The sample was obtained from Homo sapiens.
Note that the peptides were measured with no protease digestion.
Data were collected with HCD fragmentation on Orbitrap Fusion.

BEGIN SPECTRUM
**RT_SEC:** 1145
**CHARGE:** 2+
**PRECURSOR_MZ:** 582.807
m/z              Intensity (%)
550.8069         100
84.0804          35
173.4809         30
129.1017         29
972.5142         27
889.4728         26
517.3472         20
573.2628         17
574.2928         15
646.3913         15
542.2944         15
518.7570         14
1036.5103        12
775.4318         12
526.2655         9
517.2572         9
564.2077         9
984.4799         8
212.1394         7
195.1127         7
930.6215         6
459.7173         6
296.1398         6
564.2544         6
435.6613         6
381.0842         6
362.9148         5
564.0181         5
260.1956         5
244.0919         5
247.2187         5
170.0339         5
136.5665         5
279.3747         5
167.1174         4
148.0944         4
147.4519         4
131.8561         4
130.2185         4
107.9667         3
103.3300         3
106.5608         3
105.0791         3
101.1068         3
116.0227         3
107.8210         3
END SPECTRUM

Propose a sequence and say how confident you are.
1) KM[Oxidation]NEETRKL [99%]

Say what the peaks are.
y2 260.1956
y4 517.3472
y5 646.3913
y6 775.4318
y7 889.4728
y8 1036.5103
y8^2 518.7570
b8^2 517.2572
y8-CH4SO 972.5142
b2-CH4SO 212.1394
a1 101.1068
precursor-CH4SO^2 550.8069
precursor-NH3^2 574.2928
K-NH3 immonium 84.0804

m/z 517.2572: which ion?
Ion b8^2 is the peak at m/z 517.2572: the first 8 residues (KMNEETRK), charge 2+.

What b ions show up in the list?
b8.